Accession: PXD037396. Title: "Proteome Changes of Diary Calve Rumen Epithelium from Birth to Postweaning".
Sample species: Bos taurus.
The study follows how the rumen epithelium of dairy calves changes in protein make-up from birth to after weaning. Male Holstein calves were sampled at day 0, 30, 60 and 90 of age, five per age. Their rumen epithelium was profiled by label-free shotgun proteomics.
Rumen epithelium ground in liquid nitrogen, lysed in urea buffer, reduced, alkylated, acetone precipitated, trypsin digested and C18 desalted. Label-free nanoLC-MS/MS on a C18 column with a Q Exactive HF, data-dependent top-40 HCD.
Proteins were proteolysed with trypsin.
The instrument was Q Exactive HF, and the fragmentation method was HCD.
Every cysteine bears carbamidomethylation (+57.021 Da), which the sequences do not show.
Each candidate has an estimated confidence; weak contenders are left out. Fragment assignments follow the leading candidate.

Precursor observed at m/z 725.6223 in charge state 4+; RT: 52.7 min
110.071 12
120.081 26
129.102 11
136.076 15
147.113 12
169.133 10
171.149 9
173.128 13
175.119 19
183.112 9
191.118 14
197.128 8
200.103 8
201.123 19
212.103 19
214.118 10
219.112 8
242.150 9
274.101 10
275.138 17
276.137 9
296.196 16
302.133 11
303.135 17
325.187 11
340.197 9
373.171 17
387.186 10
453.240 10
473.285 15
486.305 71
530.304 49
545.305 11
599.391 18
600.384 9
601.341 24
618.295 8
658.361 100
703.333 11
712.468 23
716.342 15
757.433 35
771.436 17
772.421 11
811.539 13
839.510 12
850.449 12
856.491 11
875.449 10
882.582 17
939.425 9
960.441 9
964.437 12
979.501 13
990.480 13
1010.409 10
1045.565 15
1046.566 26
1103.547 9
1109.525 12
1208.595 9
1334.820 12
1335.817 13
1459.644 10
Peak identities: 110.071 [imm. H], 120.081 [imm. F], 136.076 [imm. Y], 175.119 [y1], 242.150 [int. AGL], 274.101 [int. SDA], 296.196 [int. PVV], 302.133 [b3], 373.171 [b4], 387.186 [int. SDAI], 473.285 [y5], 530.304 [y6], 601.341 [y7], 658.361 [y8], 757.433 [y9], 856.491 [y10], 964.437 [b18-NH3²⁺]
Likeliest peptide: VSDAISAQYPVVDHEFDAVVVGAGGAGLR, probability 0.90
Modifications: none; Elemental formula: C128H199N35O42; Mass error: +3.1 ppm; Bond coverage: 9 of 28; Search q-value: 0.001; Protein: Succinate dehydrogenase [ubiquinone] flavoprotein subunit, mitochondrial (SDHA, P31039); Taxon: Bos taurus